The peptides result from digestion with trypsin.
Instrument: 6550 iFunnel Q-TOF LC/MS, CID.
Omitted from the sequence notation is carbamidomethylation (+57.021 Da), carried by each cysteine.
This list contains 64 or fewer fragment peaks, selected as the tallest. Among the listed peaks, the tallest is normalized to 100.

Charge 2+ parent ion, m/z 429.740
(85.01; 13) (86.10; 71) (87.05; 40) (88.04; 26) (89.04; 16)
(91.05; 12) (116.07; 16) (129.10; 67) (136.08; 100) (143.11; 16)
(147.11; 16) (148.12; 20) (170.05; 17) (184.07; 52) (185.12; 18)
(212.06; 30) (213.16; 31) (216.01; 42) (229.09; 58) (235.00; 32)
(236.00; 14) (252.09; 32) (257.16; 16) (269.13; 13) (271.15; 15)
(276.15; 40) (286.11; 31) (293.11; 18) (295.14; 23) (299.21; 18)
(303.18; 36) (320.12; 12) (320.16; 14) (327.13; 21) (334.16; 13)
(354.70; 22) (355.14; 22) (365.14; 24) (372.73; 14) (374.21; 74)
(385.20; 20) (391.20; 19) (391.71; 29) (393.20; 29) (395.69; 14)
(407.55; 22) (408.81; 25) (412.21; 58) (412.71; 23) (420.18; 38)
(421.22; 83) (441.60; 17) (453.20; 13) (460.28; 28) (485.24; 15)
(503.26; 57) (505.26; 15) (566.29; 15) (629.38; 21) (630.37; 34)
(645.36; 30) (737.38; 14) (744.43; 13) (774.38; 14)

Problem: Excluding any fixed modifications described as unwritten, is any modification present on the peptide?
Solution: The answer is no.

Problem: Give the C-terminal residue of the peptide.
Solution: Residue: lysine (K).

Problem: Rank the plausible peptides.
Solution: NNGLALEK
Confidence: firm

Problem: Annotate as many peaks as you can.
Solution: 147.11 (y1 +K), 276.15 (y2 +E), 460.28 (y4 +AL), 630.37 (y6 +GL), 744.43 (y7 +N), 229.09 (b2 +NN), 286.11 (b3 +G), 129.10 (y1-H2O), 212.06 (b2-NH3), 453.20 (b5-NH3), 566.29 (b6-NH3), 87.05 (a1), 421.22 (precursor-NH3²⁺), 86.10 (imm(L/I))

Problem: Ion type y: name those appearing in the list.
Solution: y1, y2, y4, y6 and y7.

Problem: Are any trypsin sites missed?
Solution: No missed cleavages.

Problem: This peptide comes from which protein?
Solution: DNA/RNA-binding protein Alba-like domain-containing protein (L484_025803, W9REJ1, Morus notabilis), residues 69 to 76.